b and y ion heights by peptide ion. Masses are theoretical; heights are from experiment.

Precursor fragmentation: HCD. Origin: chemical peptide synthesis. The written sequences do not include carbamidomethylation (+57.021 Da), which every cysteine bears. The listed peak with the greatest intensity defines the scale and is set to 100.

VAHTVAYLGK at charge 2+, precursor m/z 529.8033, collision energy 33
[
pic 147.113 intensité 17 = y1
pic 171.113 intensité 7 = b2
pic 204.134 intensité 43 = y2
pic 290.166 intensité 5 = b6++
pic 308.172 intensité 28 = b3
pic 317.218 intensité 16 = y3
pic 409.219 intensité 13 = b4
pic 444.751 intensité 100 = y8++
pic 480.269 intensité 37 = y9++
pic 508.288 intensité 6 = b5
pic 551.319 intensité 14 = y5
pic 579.325 intensité 12 = b6
pic 650.387 intensité 19 = y6
pic 742.388 intensité 13 = b7
pic 751.435 intensité 41 = y7
pic 855.472 intensité 3 = b8
pic 888.494 intensité 10 = y8
pic 912.494 intensité 2 = b9
pic 959.531 intensité 2 = y9
]

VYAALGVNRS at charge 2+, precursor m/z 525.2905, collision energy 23
[
pic 106.050 intensité 4 = y1
pic 262.151 intensité 1 = y2
pic 263.139 intensité 55 = b2
pic 323.188 intensité 2 = y6++
pic 334.176 intensité 36 = b3
pic 376.194 intensité 12 = y3
pic 394.225 intensité 7 = y8++
pic 405.213 intensité 27 = b4
pic 472.769 intensité 13 = b9++
pic 475.262 intensité 12 = y4
pic 475.756 intensité 9 = y9++
pic 518.297 intensité 37 = b5
pic 532.284 intensité 100 = y5
pic 575.319 intensité 5 = b6
pic 645.368 intensité 42 = y6
pic 674.387 intensité 3 = b7
pic 716.405 intensité 35 = y7
pic 787.442 intensité 83 = y8
pic 788.430 intensité 21 = b8
pic 944.531 intensité 4 = b9
pic 950.505 intensité 7 = y9
]

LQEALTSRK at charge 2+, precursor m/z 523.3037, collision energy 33
[
pic 147.113 intensité 15 = y1
pic 242.150 intensité 38 = b2
pic 302.692 intensité 2 = y5++
pic 303.214 intensité 1 = y2
pic 338.211 intensité 1 = y6++
pic 371.193 intensité 9 = b3
pic 390.246 intensité 7 = y3
pic 402.732 intensité 1 = y7++
pic 442.230 intensité 5 = b4
pic 450.251 intensité 5 = b8++
pic 466.762 intensité 11 = y8++
pic 491.294 intensité 24 = y4
pic 604.378 intensité 24 = y5
pic 675.415 intensité 44 = y6
pic 804.457 intensité 100 = y7
pic 899.495 intensité 3 = b8
pic 932.516 intensité 10 = y8
]

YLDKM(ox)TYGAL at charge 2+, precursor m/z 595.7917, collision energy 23
[
pic 132.102 intensité 54 = y1
pic 203.139 intensité 35 = y2
pic 260.160 intensité 20 = y3
pic 277.155 intensité 41 = b2
pic 384.683 intensité 1 = b6++
pic 392.182 intensité 10 = b3
pic 423.224 intensité 10 = y4
pic 457.718 intensité 1 = y8++
pic 466.215 intensité 4 = b7++
pic 494.726 intensité 41 = b8++
pic 514.260 intensité 10 = y9++
pic 520.277 intensité 4 = b4
pic 524.271 intensité 3 = y5
pic 530.244 intensité 66 = b9++
pic 667.312 intensité 5 = b5
pic 671.307 intensité 2 = y6
pic 768.360 intensité 18 = b6
pic 799.402 intensité 10 = y7
pic 914.429 intensité 100 = y8
pic 931.423 intensité 41 = b7
pic 988.444 intensité 50 = b8
pic 1027.513 intensité 13 = y9
pic 1059.482 intensité 55 = b9
]